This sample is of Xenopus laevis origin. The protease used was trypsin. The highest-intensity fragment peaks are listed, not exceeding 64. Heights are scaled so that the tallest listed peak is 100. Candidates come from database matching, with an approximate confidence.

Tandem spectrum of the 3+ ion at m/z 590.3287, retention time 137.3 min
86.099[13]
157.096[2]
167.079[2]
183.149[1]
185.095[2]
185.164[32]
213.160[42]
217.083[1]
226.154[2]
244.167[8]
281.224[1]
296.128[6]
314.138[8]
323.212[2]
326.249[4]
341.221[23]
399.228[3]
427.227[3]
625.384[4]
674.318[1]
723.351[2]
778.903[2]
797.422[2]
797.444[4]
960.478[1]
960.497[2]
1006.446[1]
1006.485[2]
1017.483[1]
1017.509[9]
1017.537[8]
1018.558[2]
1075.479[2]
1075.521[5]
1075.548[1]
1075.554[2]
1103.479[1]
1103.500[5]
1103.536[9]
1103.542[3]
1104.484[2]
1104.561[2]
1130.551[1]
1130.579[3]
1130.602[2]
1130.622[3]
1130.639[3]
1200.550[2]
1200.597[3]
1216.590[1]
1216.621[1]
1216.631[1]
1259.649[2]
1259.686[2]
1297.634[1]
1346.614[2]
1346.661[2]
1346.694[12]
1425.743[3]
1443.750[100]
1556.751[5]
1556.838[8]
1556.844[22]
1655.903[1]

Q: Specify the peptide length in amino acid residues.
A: 17 amino acid residues.

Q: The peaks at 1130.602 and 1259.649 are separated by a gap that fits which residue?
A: The residue mass of glutamate (E) is 129.043, which matches the gap of 129.047.

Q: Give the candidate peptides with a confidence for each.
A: LVIPSELGYGDRGAPPK
Chance of being right: 0.99

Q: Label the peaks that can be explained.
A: 244.167 y2; 341.221 y3; 625.384 y6; 797.422 y8; 399.228 y8^2; 960.497 y9; 1017.509 y10; 1130.602 y11; 1259.649 y12; 1346.661 y13; 1443.750 y14; 1556.838 y15; 778.903 y15^2; 1655.903 y16; 213.160 b2; 326.249 b3; 226.154 y2-18; 323.212 y3-18; 723.351 y7-17; 1425.743 y14-18; 185.164 a2; 157.096 internal PS-28; 167.079 internal PS-18; 185.095 internal PS; 217.083 internal SE; 296.128 internal PSE-18; 314.138 internal PSE; 427.227 internal IPSE; 86.099 Imm-L/I

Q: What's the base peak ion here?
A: m/z 1443.750 represents y14, namely the last 14 residues (PSELGYGDRGAPPK), charge 1+.

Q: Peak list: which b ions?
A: b2 and b3.